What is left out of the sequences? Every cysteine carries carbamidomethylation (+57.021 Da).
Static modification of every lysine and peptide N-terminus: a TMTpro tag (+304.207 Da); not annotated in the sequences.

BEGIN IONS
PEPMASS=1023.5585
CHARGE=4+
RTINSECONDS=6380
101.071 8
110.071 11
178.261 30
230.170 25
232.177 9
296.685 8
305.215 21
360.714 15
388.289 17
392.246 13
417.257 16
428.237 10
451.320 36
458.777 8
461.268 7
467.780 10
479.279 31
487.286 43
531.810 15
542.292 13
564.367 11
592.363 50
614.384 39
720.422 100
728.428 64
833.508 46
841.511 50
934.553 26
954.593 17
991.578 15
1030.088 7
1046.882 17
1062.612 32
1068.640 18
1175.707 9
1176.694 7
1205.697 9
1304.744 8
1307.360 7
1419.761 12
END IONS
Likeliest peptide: SSIQITGALEDQMNQLKQYEHNIINYK - confident
Modified residues: only the fixed ones; Calculated monoisotopic mass: 4090.1979 Da; Matched intensity: 71%; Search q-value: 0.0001; Source protein: Alpha-actinin-2 (Actn2, Q9JI91); Measured neutral mass: 4090.205 Da
Fragment assignments:
ion	m/z
y1	451.320
y2	614.384
y3	728.428
y4	841.511
y5	954.593
y6	1068.640
y7	1205.697
b1	392.246
b2	479.279
b3	592.363
b4	720.422
b5	833.508
b6	934.553
b7	991.578
b8	1062.612
b9	1175.707
b10	1304.744
b11	1419.761
b2-H2O	461.268
a3	564.367
Imm-Q	101.071
Imm-H	110.071
intact tag	305.215

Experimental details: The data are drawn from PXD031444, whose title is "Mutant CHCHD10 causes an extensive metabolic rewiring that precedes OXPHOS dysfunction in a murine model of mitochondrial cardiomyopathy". Organism: Mus musculus. Experimental condition: material: heart. Protease for the digest: trypsin. Instrument: Orbitrap Fusion Lumos (fragmentation by HCD).